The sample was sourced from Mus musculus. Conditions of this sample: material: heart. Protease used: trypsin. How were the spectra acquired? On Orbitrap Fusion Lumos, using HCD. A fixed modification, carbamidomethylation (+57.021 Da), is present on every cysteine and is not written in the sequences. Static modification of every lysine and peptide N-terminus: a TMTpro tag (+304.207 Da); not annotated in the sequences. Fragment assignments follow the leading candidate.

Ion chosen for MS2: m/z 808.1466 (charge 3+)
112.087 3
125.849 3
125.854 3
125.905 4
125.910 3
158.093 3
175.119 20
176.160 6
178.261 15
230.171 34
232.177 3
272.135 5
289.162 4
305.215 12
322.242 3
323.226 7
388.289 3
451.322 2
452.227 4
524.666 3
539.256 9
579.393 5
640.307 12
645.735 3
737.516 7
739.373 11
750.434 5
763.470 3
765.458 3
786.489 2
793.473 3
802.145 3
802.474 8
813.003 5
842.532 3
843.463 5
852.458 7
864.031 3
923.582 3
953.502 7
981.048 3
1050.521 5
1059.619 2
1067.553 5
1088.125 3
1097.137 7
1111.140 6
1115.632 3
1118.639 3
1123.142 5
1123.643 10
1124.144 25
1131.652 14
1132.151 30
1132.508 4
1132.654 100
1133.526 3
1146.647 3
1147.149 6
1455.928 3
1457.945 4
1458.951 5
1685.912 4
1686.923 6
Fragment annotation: 175.12 y1 +R; 289.16 y2 +N; 452.23 y3 +Y; 539.26 y4 +S; 640.31 y5 +T; 739.37 y6 +V; 852.46 y7 +I; 953.50 y8 +T; 1067.55 y9 +N; 750.43 y10^2 +K; 1685.91 y12 +GE; 843.46 y12^2; 737.52 b1 +K; 923.58 b3 +GE; 842.53 b7^2; 158.09 y1-17; 272.14 y2-17; 1050.52 y9-17; 802.15 p-18^3; 802.47 p-17^3; 112.09 Imm-R-17; 305.22 tag ion; 1686.92 y12 M+1
Assignment: KGEKNTIVTSYNR
Confidence: almost certain, 99%
Close rivals: none
Mods: only the fixed ones | Elemental formula: C88[13C]21H183N23[15N]6O31 | Monoisotopic mass: 2421.4161 Da | Precursor mass error: +0.8 ppm | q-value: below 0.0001 | Residues the ladder does not order: G2-E3